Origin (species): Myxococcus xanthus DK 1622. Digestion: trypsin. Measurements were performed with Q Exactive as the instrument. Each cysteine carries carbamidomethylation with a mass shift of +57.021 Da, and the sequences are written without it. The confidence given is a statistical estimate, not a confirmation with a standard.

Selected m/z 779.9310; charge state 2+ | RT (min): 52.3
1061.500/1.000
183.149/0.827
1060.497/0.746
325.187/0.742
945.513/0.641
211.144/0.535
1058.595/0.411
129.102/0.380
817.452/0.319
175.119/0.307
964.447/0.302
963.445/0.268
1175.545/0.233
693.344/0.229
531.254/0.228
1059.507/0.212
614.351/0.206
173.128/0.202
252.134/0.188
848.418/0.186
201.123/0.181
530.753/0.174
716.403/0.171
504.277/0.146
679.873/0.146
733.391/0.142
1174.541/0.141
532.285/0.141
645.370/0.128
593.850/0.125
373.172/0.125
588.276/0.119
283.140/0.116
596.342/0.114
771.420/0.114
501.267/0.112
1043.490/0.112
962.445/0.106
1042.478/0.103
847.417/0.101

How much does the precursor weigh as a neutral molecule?
From (m/z − 1.00728) × 2 we get 1557.847 Da.

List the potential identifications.
SLGDKIQTALAQTGR [99%]

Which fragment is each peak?
- 173.13: a(2)
- 175.12: y(1)
- 201.12: b(2)
- 373.17: b(4)
- 501.27: b(5)
- 532.29: y(5)
- 593.85: y(11) 2+
- 596.34: b(6)-H2O
- 614.35: b(6)
- 645.37: y(6)
- 679.87: y(13) 2+
- 716.40: y(7)
- 771.42: prec-NH3 2+
- 817.45: y(8)
- 945.51: y(9)
- 1058.60: y(10)